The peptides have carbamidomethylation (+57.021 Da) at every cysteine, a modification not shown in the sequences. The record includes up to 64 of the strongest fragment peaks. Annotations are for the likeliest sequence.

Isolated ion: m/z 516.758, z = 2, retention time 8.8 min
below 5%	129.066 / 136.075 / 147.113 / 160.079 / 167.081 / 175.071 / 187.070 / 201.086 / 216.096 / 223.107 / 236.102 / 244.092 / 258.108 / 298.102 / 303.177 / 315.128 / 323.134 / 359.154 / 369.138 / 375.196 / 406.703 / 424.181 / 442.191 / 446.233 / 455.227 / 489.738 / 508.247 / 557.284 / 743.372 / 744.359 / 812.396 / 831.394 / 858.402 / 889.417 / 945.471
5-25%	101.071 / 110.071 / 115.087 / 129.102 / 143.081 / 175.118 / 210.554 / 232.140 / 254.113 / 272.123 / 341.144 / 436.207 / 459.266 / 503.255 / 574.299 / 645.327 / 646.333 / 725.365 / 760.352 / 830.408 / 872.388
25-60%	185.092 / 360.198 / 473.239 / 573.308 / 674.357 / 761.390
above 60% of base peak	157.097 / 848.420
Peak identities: 175.12 y1 +R, 232.14 y2 +G, 303.18 y3 +A, 360.20 y4 +G, 459.27 y5 +V, 573.31 y6 +N, 674.36 y7 +T, 761.39 y8 +S, 848.42 y9 +S, 945.47 y10 +P, 473.24 y10++, 185.09 b2 +SP, 272.12 b3 +S, 359.15 b4 +S, 743.37 y8-H2O, 744.36 y8-NH3, 830.41 y9-H2O, 831.39 y9-NH3, 167.08 b2-H2O, 254.11 b3-H2O, 341.14 b4-H2O, 442.19 b5-H2O, 157.10 a2, 508.25 precursor-NH3++, 101.07 int GA-CO, 129.07 int GA, 175.07 int SS, 216.10 int TN
Top hit: SPSSTNVGAGR - very high, 99%
Elemental formula: C40H69N15O17
Theoretical neutral mass: 1031.4996 Da
Intensity explained: 75%
Protein match: Protein transport protein Sec61 subunit beta (LOC116295450, A0A6P8HUR7)
Order taken from the database: none

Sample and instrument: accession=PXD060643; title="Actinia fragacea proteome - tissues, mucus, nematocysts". organism=Actinia fragacea. Proteome survey of the sea anemone Actinia fragacea, comparing the venomous nematocyst extract with four tissues (acrorhagi, tentacles, mesenteric filaments, column) and mucus secretion. Nematocysts were isolated from pooled tentacles of specimen batches, and tissues and mucus were dissected from three specimens, to catalogue toxins, antimicrobial peptides and other bioactive proteins. Sample details: extract: SDT buffer protein extract, trypsin digest. Enzymatic digestion was performed using trypsin. Mass spectrometer used: Q Exactive HF.